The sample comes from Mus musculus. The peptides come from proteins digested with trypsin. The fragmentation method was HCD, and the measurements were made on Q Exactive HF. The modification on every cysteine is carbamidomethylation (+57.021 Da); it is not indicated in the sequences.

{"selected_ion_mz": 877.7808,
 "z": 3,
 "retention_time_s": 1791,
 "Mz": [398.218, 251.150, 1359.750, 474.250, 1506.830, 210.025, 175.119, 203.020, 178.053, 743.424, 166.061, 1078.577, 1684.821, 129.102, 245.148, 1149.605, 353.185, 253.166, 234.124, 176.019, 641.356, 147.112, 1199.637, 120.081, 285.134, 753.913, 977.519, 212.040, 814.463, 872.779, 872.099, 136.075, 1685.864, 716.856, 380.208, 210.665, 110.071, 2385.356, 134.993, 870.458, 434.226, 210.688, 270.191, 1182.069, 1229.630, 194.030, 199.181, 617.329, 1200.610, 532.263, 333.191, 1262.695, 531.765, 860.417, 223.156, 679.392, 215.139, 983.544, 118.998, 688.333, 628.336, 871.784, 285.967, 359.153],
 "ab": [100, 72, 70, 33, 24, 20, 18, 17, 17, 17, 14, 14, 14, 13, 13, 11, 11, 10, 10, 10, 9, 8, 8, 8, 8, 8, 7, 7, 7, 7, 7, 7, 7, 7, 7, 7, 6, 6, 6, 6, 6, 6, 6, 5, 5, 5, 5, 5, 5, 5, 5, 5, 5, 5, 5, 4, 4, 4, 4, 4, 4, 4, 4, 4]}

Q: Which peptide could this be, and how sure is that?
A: IRELETQISELQEDLESERASR, firm

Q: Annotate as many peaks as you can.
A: 175.119 [y1+], 245.148 [y4++], 253.166 [b2-NH3+], 270.191 [b2+], 333.191 [y3+], 353.185 [y6++], 359.153 [internal ETQ], 474.250 [y8++], 531.765 [y9++], 532.263 [y9++ iso1], 641.356 [b5+], 688.333 [y6-NH3+], 716.856 [y12++], 870.458 [b7+], 871.784 [prec-H2O+++], 872.099 [prec-NH3+++], 983.544 [b8+], 1199.637 [b10+], 1684.821 [b14+]

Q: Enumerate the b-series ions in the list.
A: b2, b5, b7, b8, b10 and b14.

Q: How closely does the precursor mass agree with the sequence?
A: Calc. m/z 877.7789, error +2.2 ppm.